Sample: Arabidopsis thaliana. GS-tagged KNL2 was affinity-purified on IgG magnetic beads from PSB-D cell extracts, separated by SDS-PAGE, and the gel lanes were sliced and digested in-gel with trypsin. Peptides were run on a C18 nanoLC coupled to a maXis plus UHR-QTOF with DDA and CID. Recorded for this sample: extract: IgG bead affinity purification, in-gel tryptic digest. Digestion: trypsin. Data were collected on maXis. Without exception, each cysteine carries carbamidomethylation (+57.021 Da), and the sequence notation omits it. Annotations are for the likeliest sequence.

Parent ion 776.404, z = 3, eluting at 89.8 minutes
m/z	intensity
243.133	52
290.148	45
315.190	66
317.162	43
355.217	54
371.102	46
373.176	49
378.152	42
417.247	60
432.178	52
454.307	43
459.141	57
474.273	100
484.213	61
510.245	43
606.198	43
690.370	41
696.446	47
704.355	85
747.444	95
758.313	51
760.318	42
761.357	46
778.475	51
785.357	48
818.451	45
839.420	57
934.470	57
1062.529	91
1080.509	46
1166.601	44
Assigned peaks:
| m/z | ion |
|---|---|
| 474.273 | y4 |
| 1062.529 | b9 |
| 704.355 | y6 |
| 417.247 | y3 |
| 934.470 | b8 |
| 1166.601 | y10 |
First choice: AIFTCLLDQVSVYITEGLER (prob. 0.90)
Formula: C104H167N25O33S; Theoretical neutral mass: 2326.1879 Da; Share of listed intensity explained: 26%; Cleavages seen: 6 of 19; Order not fixed by the main ion series: A1-D8, S11-I14, T15-E16, L18-R20